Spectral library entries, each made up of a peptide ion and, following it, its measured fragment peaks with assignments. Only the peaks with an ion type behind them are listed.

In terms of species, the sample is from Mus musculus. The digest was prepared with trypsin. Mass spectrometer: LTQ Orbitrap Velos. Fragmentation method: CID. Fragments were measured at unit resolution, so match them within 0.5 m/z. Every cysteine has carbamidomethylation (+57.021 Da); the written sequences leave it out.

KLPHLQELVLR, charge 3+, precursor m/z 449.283
175.2/2 y1
242.2/4 b2
288.3/6 y2
379.5/3 y6^2
387.4/8 y3
388.5/2 y3 iso1
436.1/16 y7^2
443.7/31 precursor-H2O^3
459.4/7 b4-NH3
476.4/8 b4
477.4/4 b4 iso1
500.5/6 y4
501.5/2 y4 iso1
504.6/16 y8^2
553.1/100 y9^2
609.6/29 y10^2
629.5/16 y5
630.5/5 y5 iso1
757.6/6 y6
870.8/3 y7
Confidence: 99%

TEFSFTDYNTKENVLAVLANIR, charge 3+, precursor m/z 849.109
402.4/27 y3
473.4/88 y4
474.5/15 y4 iso1
586.4/73 y5
587.4/18 y5 iso1
685.6/100 y6
686.6/29 y6 iso1
756.6/93 y7
757.6/36 y7 iso1
780.5/13 b13-H2O^2
789.7/18 b13^2
839.1/63 b14^2
869.6/87 y8
870.6/39 y8 iso1
895.7/29 b15^2
917.3/19 y16^2
931.2/72 b16^2
967.8/25 y17^2
968.7/18 y9
980.8/80 b17^2
1028.3/27 b18-H2O^2
1037.3/67 b18^2
1041.3/13 y18^2
1072.9/55 b19^2
1084.9/18 y19^2
1130.0/10 b20^2
1158.4/35 y20^2
1186.5/18 b21^2
Confidence: 90%

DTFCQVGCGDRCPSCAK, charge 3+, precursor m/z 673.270
217.1/3 b2
497.5/3 y8^2
524.3/4 b4
525.8/11 y9^2
552.5/10 y14^3
601.5/100 y15^3
605.9/11 y10^2
634.5/81 y11^2
652.5/9 b5
684.1/28 y12^2
733.4/6 b6-H2O
734.4/3 b6-H2O iso1
739.2/9 y13-H2O^2 or y13-NH3^2
748.1/48 y13^2
751.3/8 b6
828.1/71 y14^2
901.6/45 y15^2
Confidence: 99%